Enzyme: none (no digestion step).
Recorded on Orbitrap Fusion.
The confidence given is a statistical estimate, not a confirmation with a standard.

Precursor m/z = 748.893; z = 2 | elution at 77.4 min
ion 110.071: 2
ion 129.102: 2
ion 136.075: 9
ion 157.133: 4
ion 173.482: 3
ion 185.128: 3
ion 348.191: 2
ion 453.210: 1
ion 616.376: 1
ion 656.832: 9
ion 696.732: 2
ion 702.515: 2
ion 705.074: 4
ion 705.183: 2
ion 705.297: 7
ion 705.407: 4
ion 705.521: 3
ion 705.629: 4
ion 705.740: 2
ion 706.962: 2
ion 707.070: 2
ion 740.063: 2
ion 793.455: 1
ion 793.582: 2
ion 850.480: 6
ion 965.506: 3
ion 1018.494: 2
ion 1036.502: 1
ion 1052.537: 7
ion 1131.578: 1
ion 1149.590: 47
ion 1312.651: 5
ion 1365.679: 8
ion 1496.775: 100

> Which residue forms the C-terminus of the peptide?
Leucine or isoleucine [L/I].

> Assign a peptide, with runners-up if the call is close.
AIYPSDSFRQSLL
Estimated probability: 99%
Other candidates: none

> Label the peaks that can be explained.
Y immonium: 136.075
a2: 157.133
b2: 185.128
b3: 348.191
y5: 616.376
y11^2+: 656.832
y7: 850.480
y8: 965.506
y9: 1052.537
y10-H2O: 1131.578
y10: 1149.590
y11: 1312.651
b12: 1365.679
precursor: 1496.775

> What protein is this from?
Rho guanine nucleotide exchange factor 2 (ARHGEF2, Q92974), residues 123 to 135.

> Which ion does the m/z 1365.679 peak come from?
Peak m/z 1365.679 -> b12: the first 12 residues (AIYPSDSFRQSL), charge 1+.

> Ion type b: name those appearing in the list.
b2, b3 and b12.